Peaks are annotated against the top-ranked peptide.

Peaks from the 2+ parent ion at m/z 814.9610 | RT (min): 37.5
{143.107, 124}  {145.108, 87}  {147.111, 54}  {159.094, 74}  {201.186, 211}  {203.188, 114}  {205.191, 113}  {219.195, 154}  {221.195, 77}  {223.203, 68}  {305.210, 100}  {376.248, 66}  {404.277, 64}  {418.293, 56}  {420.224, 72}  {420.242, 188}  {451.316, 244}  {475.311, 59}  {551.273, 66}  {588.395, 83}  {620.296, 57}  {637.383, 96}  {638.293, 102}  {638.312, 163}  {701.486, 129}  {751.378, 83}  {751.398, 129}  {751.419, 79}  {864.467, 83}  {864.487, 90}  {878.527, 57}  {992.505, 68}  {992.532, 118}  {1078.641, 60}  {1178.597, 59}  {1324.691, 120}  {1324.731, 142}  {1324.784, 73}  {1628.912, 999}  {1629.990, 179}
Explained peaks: [(451.32, "y1"), (637.38, "y2"), (878.53, "y4"), (1078.64, "y6"), (420.24, "b1"), (551.27, "b2"), (638.31, "b3"), (751.40, "b4"), (864.49, "b5"), (992.53, "b6"), (1178.60, "b7"), (620.30, "b3-H2O"), (1628.91, "precursor"), (159.09, "imm W"), (305.21, "whole tag")]
Peptide: (itraq8)-DMSIIQWK(itraq8)
Conf.: 0.99
Elemental formula: C60[13C]14H121N17[15N]2O19S | Calculated mass: 1627.9217 Da | Precursor mass error: -8.8 ppm | Matched intensity: 50% | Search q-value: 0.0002 | Protein match: EMAP like 4 (EML4, A0ABI7Z535) | Taxon: Felis catus

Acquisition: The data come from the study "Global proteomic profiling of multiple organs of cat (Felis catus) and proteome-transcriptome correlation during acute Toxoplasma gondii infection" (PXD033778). The biological source of the sample is Felis catus. Enzyme: trypsin. Data acquired on TripleTOF 5600.